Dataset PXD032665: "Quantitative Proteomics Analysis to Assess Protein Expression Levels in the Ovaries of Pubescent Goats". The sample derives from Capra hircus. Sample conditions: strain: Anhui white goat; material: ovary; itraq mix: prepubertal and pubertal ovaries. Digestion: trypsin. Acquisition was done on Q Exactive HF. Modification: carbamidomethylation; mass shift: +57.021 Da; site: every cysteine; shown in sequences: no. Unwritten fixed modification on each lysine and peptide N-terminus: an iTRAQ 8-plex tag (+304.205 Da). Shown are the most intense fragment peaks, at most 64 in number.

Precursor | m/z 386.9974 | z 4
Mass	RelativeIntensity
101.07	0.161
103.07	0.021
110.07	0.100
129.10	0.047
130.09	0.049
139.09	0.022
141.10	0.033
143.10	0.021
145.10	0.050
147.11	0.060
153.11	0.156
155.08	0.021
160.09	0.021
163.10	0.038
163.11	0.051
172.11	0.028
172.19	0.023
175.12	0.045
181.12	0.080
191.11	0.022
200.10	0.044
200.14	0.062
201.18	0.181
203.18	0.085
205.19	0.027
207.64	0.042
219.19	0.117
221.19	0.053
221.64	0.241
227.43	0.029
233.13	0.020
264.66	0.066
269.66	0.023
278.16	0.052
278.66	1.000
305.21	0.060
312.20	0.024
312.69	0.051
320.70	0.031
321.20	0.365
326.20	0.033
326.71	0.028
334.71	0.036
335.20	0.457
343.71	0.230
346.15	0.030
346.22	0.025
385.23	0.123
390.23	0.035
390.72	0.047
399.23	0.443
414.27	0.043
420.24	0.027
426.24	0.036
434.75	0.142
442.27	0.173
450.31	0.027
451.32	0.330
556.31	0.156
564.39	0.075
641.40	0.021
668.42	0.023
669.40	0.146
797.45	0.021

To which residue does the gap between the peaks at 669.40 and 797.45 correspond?
Gap: 128.05 | Match: glutamine (Q) | Residue mass: 128.06

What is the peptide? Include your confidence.
HNIQALLK (99%)

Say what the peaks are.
{"y1": 451.32, "y2": 564.39, "b1": 442.27, "b1(2+)": 221.64, "b2": 556.31, "b2(2+)": 278.66, "b3": 669.40, "b3(2+)": 335.20, "b4": 797.45, "b4(2+)": 399.23, "b5(2+)": 434.75, "b2-H2O(2+)": 269.66, "b3-H2O(2+)": 326.20, "b4-H2O(2+)": 390.23, "b4-NH3(2+)": 390.72, "b5-NH3(2+)": 426.24, "a1": 414.27, "a3": 641.40, "int QA-CO": 172.11, "int QA": 200.10, "immonium Q": 101.07, "immonium H": 110.07, "tag ion": 305.21}

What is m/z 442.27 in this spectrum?
mz=442.27; ion=b1; description=the first residue (H), charge 1+